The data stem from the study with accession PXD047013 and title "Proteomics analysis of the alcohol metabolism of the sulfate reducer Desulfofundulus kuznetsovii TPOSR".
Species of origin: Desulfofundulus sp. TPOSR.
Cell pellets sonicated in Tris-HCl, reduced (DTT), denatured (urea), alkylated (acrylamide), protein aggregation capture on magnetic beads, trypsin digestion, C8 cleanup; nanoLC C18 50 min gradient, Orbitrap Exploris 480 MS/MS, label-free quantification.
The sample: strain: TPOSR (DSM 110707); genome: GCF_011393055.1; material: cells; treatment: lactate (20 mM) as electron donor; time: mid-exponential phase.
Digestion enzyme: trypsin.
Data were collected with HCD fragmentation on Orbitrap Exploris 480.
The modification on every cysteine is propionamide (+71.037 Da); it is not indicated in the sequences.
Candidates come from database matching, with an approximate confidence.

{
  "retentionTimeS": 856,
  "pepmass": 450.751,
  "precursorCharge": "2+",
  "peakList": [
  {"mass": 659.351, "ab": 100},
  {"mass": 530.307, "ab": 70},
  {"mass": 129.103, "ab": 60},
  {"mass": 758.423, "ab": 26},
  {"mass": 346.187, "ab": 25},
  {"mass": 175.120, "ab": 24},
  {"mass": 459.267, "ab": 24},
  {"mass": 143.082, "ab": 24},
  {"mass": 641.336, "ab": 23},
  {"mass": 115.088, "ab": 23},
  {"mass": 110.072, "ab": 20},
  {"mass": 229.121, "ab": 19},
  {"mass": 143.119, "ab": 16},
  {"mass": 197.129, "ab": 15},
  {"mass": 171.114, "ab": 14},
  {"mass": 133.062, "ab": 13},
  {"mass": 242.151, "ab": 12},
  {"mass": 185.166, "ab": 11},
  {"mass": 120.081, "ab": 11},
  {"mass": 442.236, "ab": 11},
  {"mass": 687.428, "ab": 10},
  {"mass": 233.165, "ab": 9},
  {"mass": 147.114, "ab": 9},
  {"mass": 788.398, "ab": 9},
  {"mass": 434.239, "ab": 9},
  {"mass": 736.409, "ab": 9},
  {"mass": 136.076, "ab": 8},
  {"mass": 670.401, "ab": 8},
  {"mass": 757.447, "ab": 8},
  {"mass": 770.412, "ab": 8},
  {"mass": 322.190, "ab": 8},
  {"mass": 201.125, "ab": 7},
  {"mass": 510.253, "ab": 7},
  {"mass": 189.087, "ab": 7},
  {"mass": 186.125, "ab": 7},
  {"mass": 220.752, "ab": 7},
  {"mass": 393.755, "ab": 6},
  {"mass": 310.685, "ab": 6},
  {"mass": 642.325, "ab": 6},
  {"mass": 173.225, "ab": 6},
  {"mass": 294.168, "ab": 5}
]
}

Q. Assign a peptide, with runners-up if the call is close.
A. AAVEALGNR, 0.99

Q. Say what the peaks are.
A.
115.088,a2
143.082,b2
143.119,int AV-CO
171.114,int AV
175.120,y1
201.125,int VE-CO
229.121,int VE
242.151,b3
346.187,y3
442.236,b5
459.267,y4
530.307,y5
641.336,y6-H2O
642.325,y6-NH3
659.351,y6
758.423,y7

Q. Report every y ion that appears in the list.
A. y1, y3, y4, y5, y6 and y7.

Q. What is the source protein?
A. L-fuculose-phosphate aldolase (SAMN02745219_01218, A0A1M6EJD1, Desulfofundulus thermosubterraneus), residues 144 to 152.

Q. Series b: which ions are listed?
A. b2, b3 and b5.

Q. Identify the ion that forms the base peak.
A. The signal at m/z 659.351 is annotated y6: the last 6 residues (EALGNR), charge 1+.